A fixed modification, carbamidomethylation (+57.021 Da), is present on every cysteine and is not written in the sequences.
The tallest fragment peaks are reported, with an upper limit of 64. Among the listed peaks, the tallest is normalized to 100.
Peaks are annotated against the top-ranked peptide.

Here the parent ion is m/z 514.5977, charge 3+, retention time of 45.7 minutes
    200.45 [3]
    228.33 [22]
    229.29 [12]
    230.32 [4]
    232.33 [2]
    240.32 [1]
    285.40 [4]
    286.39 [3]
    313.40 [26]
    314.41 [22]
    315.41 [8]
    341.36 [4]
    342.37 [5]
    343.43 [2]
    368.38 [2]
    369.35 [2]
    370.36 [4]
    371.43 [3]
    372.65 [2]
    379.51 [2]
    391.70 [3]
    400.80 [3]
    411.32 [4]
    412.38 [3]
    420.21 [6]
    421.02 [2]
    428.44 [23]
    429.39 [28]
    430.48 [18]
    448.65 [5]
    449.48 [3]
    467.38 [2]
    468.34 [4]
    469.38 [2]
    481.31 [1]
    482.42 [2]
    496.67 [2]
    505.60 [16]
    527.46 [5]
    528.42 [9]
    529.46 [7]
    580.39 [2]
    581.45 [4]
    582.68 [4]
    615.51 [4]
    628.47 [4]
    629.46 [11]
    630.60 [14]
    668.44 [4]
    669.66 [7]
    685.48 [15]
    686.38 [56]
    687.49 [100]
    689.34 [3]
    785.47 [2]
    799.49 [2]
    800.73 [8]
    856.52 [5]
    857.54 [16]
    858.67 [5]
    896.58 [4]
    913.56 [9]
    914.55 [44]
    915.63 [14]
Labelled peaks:
mz,ion
628.47,y6
856.52,y8 +DL
913.56,y9 +G
685.48,y13++
629.46,b6
686.38,b7 +G
914.55,b9 +DL
668.44,b7-H2O
915.63,b9 M+1
Rank 1: GDRGSRGDLGLQ(deam)GPR
ID confidence: 75%
Also possible: something unlisted (25%)
Observed mass: 1540.771 Da

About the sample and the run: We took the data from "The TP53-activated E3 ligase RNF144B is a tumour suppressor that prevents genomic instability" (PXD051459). organism=Mus musculus. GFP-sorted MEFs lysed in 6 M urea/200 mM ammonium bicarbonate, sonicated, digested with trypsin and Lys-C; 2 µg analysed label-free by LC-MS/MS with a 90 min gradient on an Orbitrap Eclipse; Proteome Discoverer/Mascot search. The proteins underwent trypsin digestion. Fragmentation was carried out by HCD, with Orbitrap Eclipse as the instrument. Fragment m/z values are accurate only to about 0.5.